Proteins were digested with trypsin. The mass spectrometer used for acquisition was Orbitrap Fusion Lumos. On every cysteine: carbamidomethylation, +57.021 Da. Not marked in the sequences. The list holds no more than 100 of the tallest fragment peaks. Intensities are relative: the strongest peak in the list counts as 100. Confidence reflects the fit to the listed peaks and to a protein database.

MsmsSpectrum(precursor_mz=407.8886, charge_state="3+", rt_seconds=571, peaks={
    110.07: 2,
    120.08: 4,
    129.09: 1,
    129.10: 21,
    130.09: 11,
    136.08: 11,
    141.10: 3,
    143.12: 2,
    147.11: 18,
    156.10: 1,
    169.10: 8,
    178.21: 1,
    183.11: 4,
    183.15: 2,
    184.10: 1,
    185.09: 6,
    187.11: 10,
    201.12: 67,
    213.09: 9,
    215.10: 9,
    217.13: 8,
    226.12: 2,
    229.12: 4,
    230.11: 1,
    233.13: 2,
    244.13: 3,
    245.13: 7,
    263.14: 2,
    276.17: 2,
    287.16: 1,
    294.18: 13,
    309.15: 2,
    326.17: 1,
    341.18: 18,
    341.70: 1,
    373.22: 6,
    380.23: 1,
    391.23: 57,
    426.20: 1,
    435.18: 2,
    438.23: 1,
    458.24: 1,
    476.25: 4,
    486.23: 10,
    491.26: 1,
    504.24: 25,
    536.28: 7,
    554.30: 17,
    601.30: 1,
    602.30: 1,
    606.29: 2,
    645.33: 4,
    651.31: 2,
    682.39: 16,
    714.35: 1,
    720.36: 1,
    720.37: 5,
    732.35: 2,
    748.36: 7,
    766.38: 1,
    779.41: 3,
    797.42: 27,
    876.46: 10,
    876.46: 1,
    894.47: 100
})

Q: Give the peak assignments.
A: {"Imm-F": 120.08, "y1-H2O": 129.10, "y1-NH3": 130.09, "Imm-Y": 136.08, "y1": 147.11, "internal PD-CO": 185.09, "a2": 187.11, "internal DL-CO": 201.12, "internal PD": 213.09, "b2": 215.10, "internal PF-CO": 217.13, "internal DL": 229.12, "internal DK": 244.13, "internal PF": 245.13, "y2-H2O": 276.17, "y2": 294.18, "internal PDK": 341.18, "y5²⁺": 341.70, "y3-H2O": 373.22, "y3": 391.23, "internal PDKY": 504.24, "y4-H2O": 536.28, "y4": 554.30, "internal PDKYP": 601.30, "y5": 682.39, "internal PDKYPF": 748.36, "y6-H2O": 779.41, "y6": 797.42, "y7-H2O": 876.46, "y7": 894.47}

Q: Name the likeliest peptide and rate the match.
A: VDLPDKYPFK [high]